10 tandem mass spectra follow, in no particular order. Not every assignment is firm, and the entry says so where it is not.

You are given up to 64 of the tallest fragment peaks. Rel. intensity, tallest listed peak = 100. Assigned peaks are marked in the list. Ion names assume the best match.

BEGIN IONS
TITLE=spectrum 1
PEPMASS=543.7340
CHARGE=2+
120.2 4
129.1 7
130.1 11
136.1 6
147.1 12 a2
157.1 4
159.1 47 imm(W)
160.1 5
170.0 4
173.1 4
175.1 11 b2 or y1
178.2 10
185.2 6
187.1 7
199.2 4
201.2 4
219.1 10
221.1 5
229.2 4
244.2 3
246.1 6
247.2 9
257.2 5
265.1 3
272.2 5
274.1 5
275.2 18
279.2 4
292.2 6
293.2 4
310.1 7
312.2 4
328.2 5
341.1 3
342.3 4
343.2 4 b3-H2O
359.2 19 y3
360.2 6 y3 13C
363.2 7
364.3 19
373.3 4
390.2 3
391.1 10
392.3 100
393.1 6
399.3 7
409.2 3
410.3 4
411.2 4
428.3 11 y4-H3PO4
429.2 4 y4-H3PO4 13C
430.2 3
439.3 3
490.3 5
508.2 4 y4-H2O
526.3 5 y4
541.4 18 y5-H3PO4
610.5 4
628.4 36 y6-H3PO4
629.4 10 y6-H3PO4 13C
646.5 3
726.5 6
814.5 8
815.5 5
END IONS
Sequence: SSWSLS(+79.97)PSR
Conf.: fairly confident, 95%
Mods: phosphorylation on S6
Mass error: -0.8 ppm
Explained intensity: 32%
Bonds covered: 2 of 8
Neutral mass: 1085.453 Da

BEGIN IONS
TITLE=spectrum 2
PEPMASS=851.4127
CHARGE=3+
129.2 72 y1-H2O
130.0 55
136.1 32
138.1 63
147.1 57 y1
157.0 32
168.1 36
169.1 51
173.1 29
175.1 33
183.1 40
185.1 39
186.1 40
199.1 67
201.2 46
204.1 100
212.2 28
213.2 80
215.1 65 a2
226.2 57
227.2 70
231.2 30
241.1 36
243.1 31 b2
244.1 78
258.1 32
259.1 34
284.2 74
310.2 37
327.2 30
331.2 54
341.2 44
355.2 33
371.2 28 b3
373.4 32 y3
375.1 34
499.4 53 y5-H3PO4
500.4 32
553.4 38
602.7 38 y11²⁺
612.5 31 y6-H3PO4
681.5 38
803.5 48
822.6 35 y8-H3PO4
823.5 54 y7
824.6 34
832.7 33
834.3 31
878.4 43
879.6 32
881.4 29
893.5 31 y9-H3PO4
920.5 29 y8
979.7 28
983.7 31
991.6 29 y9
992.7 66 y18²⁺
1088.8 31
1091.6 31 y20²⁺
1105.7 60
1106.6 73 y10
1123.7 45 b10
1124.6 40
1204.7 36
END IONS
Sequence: LEQTPVRDPSPEPDAPLLGS(+79.97)PEK
Conf.: confident, 99%
Mods: phosphorylation on S20
Mass error: -1.7 ppm
Explained intensity: 29%
Bonds covered: 11 of 22
Neutral mass: 2551.216 Da

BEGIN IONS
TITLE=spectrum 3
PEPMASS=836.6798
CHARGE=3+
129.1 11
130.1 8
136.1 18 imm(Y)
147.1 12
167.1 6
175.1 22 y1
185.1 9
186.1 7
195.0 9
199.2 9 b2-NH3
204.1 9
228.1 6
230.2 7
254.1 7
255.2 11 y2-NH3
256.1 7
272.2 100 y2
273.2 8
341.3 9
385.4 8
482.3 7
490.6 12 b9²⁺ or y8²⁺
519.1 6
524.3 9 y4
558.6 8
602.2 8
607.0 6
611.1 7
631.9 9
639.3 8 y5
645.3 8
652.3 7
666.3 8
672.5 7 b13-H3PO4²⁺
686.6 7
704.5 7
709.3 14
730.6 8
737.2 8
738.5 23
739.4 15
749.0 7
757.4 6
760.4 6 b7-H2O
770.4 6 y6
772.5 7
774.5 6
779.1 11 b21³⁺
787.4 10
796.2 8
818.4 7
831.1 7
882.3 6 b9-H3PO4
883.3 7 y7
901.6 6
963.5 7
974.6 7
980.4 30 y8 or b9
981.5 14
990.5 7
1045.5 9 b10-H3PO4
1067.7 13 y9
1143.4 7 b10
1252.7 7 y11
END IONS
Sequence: SQNSHGS(+79.97)SDYINASPIMDHDPR
Conf.: doubtful, 35%
Competing matches: SQNSHGSS(+79.97)DYINASPIMDHDPR (doubtful, 35%); SQNS(+79.97)HGSSDYINASPIMDHDPR (doubtful, 20%); S(+79.97)QNSHGSSDYINASPIMDHDPR (doubtful, 5%)
The fragments leave the site open.
Neutral mass: 2507.018 Da

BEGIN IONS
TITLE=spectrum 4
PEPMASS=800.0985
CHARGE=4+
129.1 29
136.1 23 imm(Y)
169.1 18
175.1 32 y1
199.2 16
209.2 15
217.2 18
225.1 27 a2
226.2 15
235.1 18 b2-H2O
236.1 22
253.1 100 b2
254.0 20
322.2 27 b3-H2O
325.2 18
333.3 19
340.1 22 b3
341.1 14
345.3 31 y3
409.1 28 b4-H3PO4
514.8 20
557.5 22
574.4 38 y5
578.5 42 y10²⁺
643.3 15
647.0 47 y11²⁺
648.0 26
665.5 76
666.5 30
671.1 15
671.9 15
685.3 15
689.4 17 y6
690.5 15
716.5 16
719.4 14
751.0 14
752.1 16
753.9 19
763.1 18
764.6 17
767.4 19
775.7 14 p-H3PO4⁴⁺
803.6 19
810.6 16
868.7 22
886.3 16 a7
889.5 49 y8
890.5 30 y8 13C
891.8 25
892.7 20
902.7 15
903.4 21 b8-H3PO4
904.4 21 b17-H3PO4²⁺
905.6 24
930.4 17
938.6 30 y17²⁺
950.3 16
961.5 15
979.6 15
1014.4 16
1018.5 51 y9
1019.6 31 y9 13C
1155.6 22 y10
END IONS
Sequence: DHSS(+79.97)PFYSPSHNGLLADHHESLDNDVAR
Conf.: tentative, 50%
Competing matches: DHSSPFYS(+79.97)PSHNGLLADHHESLDNDVAR (tentative, 40%)
The fragments leave the site open.
Neutral mass: 3196.365 Da

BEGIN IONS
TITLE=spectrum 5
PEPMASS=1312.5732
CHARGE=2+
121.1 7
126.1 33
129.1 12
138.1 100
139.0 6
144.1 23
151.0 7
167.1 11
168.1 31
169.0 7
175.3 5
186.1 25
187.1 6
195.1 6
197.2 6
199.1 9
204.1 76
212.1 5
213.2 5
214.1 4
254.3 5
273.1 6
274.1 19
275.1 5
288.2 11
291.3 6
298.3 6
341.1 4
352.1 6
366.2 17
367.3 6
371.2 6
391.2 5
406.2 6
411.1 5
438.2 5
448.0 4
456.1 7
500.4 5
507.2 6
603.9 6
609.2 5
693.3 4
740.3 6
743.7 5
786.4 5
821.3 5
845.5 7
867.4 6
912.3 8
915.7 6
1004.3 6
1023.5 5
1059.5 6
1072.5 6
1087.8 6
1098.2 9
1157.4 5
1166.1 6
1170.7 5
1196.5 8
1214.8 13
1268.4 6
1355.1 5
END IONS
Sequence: unassigned
Neutral mass: 2623.132 Da

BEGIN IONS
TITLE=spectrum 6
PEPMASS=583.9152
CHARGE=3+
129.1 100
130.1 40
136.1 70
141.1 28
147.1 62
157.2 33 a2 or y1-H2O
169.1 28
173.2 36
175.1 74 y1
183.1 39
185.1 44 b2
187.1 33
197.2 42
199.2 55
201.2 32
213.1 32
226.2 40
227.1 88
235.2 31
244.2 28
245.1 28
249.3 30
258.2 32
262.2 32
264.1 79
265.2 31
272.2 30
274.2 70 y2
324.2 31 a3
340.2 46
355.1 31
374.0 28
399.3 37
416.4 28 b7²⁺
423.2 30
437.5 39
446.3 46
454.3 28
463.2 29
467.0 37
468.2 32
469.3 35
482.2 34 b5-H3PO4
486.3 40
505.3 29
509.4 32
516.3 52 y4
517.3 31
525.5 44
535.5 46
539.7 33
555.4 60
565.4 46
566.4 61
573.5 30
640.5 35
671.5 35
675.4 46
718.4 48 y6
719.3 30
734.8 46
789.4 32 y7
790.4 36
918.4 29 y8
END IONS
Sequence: SPS(+79.97)VEHDEASDLEVR
Conf.: tentative, 60%
Competing matches: S(+79.97)PSVEHDEASDLEVR (doubtful, 35%)
The fragments leave the site open.
Neutral mass: 1748.724 Da

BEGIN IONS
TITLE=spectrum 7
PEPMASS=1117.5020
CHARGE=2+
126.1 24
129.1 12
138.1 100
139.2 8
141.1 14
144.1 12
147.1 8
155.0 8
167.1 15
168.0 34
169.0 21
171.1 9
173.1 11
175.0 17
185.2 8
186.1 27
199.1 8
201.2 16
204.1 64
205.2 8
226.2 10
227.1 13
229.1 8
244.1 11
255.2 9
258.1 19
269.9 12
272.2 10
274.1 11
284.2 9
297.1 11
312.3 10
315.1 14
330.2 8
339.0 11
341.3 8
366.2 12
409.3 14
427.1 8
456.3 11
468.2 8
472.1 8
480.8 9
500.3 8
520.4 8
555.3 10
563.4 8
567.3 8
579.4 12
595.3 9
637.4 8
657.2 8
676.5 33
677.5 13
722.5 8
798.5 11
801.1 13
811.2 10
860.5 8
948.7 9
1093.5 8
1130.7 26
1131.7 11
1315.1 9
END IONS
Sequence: not identified
Neutral mass: 2232.989 Da

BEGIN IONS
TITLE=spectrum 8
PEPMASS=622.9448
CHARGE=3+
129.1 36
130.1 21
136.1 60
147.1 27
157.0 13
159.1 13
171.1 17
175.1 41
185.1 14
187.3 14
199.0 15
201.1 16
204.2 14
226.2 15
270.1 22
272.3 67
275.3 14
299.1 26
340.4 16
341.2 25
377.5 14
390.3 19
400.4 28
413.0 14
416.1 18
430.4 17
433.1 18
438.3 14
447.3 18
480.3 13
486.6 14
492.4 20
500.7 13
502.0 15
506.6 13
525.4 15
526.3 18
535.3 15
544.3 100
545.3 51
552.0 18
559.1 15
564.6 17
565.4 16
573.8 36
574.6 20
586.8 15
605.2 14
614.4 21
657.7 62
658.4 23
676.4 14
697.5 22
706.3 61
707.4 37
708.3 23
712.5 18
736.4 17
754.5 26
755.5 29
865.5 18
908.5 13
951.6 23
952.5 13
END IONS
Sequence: no reliable match
Neutral mass: 1865.813 Da

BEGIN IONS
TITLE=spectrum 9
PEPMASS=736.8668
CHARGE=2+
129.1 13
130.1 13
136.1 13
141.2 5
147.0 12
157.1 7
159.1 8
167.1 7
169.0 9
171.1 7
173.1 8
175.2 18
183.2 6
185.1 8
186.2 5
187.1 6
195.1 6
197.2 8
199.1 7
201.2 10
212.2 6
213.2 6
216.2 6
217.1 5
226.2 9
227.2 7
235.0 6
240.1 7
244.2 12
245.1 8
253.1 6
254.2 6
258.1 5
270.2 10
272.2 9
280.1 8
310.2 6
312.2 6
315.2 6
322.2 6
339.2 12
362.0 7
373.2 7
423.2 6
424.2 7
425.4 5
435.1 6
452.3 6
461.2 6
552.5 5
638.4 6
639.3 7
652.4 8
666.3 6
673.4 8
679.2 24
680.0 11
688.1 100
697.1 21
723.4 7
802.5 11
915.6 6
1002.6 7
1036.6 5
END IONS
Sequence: unidentified
Neutral mass: 1471.719 Da

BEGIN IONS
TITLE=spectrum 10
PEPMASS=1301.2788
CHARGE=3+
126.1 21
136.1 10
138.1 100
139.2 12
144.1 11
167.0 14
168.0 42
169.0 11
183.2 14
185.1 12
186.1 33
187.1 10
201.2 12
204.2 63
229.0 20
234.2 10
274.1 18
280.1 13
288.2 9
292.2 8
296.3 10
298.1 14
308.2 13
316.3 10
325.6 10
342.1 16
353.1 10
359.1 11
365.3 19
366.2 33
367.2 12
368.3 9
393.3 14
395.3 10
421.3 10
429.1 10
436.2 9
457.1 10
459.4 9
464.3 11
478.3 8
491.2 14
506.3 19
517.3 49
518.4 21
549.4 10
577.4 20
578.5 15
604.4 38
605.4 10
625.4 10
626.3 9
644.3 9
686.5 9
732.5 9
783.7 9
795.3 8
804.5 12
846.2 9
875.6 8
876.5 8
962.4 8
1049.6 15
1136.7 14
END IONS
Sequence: no confident match
Neutral mass: 3900.815 Da

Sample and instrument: Sample: Mus musculus. Spectra were acquired on Orbitrap Fusion Lumos. Fragment m/z values are accurate only to about 0.5.